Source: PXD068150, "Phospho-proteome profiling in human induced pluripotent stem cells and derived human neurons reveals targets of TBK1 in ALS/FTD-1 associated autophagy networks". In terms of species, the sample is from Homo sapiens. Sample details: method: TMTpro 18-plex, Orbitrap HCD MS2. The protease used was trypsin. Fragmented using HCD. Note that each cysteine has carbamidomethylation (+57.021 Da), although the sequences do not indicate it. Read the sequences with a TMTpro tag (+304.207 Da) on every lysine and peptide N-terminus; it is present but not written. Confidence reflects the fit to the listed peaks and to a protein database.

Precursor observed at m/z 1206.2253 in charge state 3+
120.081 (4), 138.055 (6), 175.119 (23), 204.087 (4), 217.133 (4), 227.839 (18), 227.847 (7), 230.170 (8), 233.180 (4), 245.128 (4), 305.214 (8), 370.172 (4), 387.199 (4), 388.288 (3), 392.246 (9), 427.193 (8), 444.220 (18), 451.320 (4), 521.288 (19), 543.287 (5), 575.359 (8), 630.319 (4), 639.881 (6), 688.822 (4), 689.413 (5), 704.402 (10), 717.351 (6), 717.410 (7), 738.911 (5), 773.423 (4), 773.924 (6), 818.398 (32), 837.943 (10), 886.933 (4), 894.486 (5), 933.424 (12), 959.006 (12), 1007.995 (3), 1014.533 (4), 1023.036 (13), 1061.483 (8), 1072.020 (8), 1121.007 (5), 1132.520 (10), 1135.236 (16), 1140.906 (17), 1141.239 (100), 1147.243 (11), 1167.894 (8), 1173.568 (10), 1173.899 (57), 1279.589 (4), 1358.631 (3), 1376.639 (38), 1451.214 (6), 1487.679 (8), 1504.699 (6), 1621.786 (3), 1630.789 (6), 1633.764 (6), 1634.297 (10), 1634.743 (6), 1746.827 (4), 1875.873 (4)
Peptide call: SEPVKEES(+79.97)S(+79.97)ELEQPFAQDTSSVGPDR
ID confidence: secure
Next best: -
Modified residues: phosphorylation on S8 and phosphorylation on S9
Molecular formula: C135[13C]14H238N34[15N]4O61P2
Calculated mass: 3615.6516 Da
Explained intensity: 48%
Backbone bonds with an ion: 21 of 25
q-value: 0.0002
Order taken from the database: P3-V4, L11-E12, P24-D25
Fragment ions: 1376.639: y13; 818.398: y8; 175.119: y1; 521.288: b2; 444.220: y4; 933.424: y9; 704.402: b7 2+; 1132.520: y11; 1173.568: precursor-H3PO4 3+; 392.246: b1; 305.214: cleaved tag; 1487.679: y14-NH3; 1061.483: y10; 1072.020: b13-H3PO4 2+; 427.193: y4-NH3; 575.359: b5 2+; 717.410: b4; 1504.699: y14; 717.351: y7; 639.881: b6 2+; 543.287: y5; 738.911: b8-H3PO4 2+; 1121.007: b13 2+; 689.413: a4; 217.133: internal PF-CO; 886.933: b10-H3PO4 2+; 1746.827: y16; 370.172: y3-NH3; 630.319: y6; 245.128: internal PF; 120.081: imm(F); 1875.873: y17; 688.822: y13 2+; 1279.589: y12; 387.199: y3; 1358.631: y13-H2O; 1007.995: b12-H3PO4 2+